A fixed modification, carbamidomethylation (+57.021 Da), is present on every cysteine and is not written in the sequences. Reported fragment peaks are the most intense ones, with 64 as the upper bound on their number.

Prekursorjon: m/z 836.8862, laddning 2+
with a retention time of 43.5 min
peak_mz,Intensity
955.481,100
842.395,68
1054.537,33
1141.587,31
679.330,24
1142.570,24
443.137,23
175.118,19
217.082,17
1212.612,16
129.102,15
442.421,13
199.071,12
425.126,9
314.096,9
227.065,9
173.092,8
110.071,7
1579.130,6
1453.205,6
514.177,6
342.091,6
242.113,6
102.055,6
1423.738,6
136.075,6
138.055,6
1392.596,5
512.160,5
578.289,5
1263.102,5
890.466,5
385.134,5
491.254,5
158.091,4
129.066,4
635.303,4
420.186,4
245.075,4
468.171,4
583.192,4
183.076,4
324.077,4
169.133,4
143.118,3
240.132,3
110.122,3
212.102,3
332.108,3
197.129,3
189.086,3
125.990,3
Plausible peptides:
1. EDDTASVIYTSGTTGR	0.99
Modified residues: none
Molecular formula: C68H109N19O30
Calculated monoisotopic mass: 1671.7588 Da
Error: -0.6 ppm
Backbone bonds with an ion: 10 of 15
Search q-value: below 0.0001
From protein: AMP-dependent synthetase/ligase domain-containing protein (HMPREF9195_00215, A0AA87TH25)
Stretches of unproven order: E1-D2, D3-T4, G12-G15
Matched peaks: 175.118 y(1); 491.254 y(5); 578.289 y(6); 679.330 y(7); 842.395 y(8); 955.481 y(9); 1054.537 y(10); 1141.587 y(11); 1212.612 y(12); 245.075 b(2); 158.091 y(1)-NH3; 227.065 b(2)-H2O; 342.091 b(3)-H2O; 443.137 b(4)-H2O; 514.177 b(5)-H2O; 102.055 a(1); 217.082 a(2); 332.108 a(3); 173.092 internal TA; 189.086 internal TS; 136.075 immonium Y

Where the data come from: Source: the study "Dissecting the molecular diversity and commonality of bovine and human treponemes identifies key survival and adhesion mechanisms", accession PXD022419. Experimental condition: material: cell pellet. Enzymatic digestion was performed using trypsin. For these measurements the instrument was Q Exactive.